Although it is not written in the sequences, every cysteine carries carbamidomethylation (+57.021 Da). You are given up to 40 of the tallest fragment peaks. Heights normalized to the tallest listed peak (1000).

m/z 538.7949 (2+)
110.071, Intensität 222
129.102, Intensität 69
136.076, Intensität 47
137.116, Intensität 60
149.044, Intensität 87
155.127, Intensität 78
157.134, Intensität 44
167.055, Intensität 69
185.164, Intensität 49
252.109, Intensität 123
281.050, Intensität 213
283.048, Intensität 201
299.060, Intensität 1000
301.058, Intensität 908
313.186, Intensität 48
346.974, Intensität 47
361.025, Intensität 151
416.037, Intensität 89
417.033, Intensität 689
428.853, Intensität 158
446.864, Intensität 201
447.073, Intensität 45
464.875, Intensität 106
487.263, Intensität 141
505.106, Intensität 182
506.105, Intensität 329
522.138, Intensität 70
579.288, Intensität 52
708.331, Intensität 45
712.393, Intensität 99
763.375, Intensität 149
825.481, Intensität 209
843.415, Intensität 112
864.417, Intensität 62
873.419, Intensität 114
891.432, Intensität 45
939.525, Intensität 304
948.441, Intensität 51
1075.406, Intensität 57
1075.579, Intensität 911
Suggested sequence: HNIVDETLK[Label:13C(6)15N(2)], fairly high, 90%
Elemental formula: C40[13C]6H77N11[15N]2O16
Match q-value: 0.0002
Protein match: Motile sperm domain-containing protein 2 (MOSPD2, Q8NHP6)
Location: 55-63
Species: Homo sapiens
Residues the ladder does not order: V4-D5, T7-L8
Identified fragments: 110.071 [H immonium] | 137.116 [y1-H2O] | 155.127 [y1] | 252.109 [b2] | 579.288 [b5] | 708.331 [b6] | 712.393 [y6] | 825.481 [y7] | 939.525 [y8]

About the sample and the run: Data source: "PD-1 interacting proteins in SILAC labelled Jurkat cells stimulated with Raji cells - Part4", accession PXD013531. Origin (species): Homo sapiens. For digestion, trypsin was used. Instrument | Orbitrap Fusion Lumos. The software merged each recognised isotope cluster into one peak at charge 1.